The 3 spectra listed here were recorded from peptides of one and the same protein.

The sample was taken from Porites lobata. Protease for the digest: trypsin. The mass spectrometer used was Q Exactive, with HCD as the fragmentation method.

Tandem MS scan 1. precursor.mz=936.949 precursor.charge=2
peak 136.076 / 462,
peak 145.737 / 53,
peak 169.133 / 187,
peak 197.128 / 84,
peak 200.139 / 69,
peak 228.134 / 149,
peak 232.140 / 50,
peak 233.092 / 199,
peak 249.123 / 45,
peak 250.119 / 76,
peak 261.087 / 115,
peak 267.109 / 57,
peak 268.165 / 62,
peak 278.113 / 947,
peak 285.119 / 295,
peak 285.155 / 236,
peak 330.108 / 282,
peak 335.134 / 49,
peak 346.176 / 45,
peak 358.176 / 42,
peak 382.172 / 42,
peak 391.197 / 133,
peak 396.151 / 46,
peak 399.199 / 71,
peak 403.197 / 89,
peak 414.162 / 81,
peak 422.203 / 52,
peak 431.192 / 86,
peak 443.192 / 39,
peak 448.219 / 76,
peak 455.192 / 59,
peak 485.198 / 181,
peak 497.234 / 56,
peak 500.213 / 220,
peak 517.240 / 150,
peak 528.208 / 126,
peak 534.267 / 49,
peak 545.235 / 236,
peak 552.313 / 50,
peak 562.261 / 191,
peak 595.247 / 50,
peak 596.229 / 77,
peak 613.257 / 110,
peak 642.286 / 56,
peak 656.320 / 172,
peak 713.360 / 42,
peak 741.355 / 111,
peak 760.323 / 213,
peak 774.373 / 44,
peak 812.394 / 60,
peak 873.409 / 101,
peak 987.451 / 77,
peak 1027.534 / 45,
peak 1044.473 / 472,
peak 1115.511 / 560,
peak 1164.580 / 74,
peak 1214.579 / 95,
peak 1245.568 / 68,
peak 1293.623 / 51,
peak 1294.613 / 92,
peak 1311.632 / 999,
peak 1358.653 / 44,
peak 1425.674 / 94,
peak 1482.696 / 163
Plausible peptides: {"YNLGNPVAGNLFQAEHE": "secure"}
Fragment assignments: y2+ = 285.119 | y3+ = 414.162 | y4+ = 485.198 | y5+ = 613.257 | y6+ = 760.323 | y7+ = 873.409 | y8+ = 987.451 | y9+ = 1044.473 | y10+ = 1115.511 | y11+ = 1214.579 | y12+ = 1311.632 | y12++ = 656.320 | y13+ = 1425.674 | y14+ = 1482.696 | b2+ = 278.113 | b3+ = 391.197 | b4+ = 448.219 | b5+ = 562.261 | y2-H2O+ = 267.109 | y3-H2O+ = 396.151 | y5-H2O+ = 595.247 | y5-NH3+ = 596.229 | y12-H2O+ = 1293.623 | y12-NH3+ = 1294.613 | b2-NH3+ = 261.087 | b4-NH3+ = 431.192 | b5-NH3+ = 545.235 | b6-NH3+ = 642.286 | b7-NH3+ = 741.355 | b8-NH3+ = 812.394 | a2+ = 250.119 | a5+ = 534.267 | internal PV-CO = 169.133 | internal PV = 197.128 | internal NL-CO = 200.139 | internal NL = 228.134 | internal PVA = 268.165 | internal NLG = 285.155 | internal NLGN = 399.199 | internal PVAGNL = 552.313 | imm. Y = 136.076

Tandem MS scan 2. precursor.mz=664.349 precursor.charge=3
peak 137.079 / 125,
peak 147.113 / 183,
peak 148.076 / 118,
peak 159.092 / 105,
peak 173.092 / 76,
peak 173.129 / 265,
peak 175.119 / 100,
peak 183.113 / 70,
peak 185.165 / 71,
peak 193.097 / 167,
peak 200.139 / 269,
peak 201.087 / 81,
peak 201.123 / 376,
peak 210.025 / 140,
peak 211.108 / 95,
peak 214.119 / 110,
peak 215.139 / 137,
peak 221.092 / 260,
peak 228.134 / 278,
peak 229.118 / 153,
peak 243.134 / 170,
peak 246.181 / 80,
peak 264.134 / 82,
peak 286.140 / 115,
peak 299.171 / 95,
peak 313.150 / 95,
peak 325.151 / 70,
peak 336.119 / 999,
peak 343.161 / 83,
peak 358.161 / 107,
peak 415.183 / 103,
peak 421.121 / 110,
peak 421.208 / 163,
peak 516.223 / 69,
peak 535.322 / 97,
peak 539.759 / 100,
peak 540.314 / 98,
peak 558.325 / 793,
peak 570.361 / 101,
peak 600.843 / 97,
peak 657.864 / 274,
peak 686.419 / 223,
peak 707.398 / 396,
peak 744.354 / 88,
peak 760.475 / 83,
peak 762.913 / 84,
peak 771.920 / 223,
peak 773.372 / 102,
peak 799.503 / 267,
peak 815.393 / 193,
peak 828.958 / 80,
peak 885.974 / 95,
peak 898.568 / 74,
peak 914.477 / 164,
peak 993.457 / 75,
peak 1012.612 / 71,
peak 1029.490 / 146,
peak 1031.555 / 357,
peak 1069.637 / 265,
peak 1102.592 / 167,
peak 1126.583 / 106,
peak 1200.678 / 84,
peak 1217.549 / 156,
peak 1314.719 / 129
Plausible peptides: {"YGDLEVNMGNVLKPSQVK": "secure"}
Fragment assignments: y1+ = 147.113 | y2+ = 246.181 | y5+ = 558.325 | y6+ = 686.419 | y7+ = 799.503 | y8+ = 898.568 | y9+ = 1012.612 | y10+ = 1069.637 | y10++ = 535.322 | y11+ = 1200.678 | y11++ = 600.843 | y12+ = 1314.719 | y12++ = 657.864 | y13++ = 707.398 | y14++ = 771.920 | y16++ = 885.974 | y17++ = 914.477 | b2+ = 221.092 | b3+ = 336.119 | y5-H2O+ = 540.314 | y14-H2O++ = 762.913 | a2+ = 193.097 | internal QV-CO = 200.139 | internal DL-CO = 201.123 | internal VN = 214.119 | internal LE-CO = 215.139 | internal QV = 228.134 | internal DL = 229.118 | internal LE = 243.134 | internal GDL = 286.140 | internal PSQ = 313.150 | internal EVN-H2O = 325.151 | internal EVN = 343.161 | internal DLE = 358.161 | internal GDLE = 415.183

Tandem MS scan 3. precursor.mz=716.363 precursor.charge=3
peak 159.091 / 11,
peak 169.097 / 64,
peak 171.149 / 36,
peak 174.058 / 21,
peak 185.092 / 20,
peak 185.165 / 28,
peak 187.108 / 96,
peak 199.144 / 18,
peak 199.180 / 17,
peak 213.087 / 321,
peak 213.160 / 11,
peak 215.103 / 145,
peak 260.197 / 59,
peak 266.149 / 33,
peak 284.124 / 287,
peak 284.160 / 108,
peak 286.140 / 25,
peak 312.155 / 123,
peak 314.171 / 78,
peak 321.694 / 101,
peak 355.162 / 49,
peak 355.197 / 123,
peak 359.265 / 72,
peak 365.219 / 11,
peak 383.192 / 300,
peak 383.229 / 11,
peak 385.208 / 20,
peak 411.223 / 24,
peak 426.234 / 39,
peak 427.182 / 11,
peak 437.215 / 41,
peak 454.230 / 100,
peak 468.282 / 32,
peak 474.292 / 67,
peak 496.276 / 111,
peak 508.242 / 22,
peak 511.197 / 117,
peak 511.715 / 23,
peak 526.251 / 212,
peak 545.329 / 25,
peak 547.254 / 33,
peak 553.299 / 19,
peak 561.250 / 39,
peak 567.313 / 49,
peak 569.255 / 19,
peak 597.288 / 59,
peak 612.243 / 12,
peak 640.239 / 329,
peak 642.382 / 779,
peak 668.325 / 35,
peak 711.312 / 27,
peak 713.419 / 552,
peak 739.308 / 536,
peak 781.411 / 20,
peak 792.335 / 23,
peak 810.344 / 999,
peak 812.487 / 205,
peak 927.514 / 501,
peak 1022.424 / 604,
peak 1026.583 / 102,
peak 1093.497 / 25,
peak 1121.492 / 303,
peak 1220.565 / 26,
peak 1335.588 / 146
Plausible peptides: {"[Acetyl]-MEAHEVAPDVVDVAPADVIK": "secure"}
Fragment assignments: y2+ = 260.197 | y3+ = 359.265 | y4+ = 474.292 | y5+ = 545.329 | y6+ = 642.382 | y6++ = 321.694 | y7+ = 713.419 | y8+ = 812.487 | y9+ = 927.514 | y10+ = 1026.583 | b1+ = 174.058 | b4+ = 511.197 | b5+ = 640.239 | b6+ = 739.308 | b7+ = 810.344 | b9+ = 1022.424 | b9++ = 511.715 | b10+ = 1121.492 | b10++ = 561.250 | b11+ = 1220.565 | b12+ = 1335.588 | b7-H2O+ = 792.335 | a5+ = 612.243 | a6+ = 711.312 | a10+ = 1093.497 | internal AP = 169.097 | internal VV-CO = 171.149 | internal PD-CO = 185.092 | internal VI-CO = 185.165 | internal DV-CO = 187.108 | internal VV = 199.144 | internal PD = 213.087 | internal VI = 213.160 | internal DV = 215.103 | internal APD = 284.124 | internal DVA = 286.140 | internal PDV = 312.155 | internal DVV = 314.171 | internal APAD = 355.162 | internal VAPD = 383.192 | internal VDVA = 385.208 | internal PDVV = 411.223 | internal AHEV = 437.215 | internal PADVI = 496.276 | internal PDVVD = 526.251

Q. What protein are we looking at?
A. Phosphatidylethanolamine-binding protein (PLOB_00002751, A0ABN8N6D7).

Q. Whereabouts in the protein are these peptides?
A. MEAHEVAPDVVDVAPADVIK (1-20), YGDLEVNMGNVLKPSQVK (23-40), YNLGNPVAGNLFQAEHE (150-166).

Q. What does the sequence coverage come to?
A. Sequence coverage is 33% (55 of 166 residues).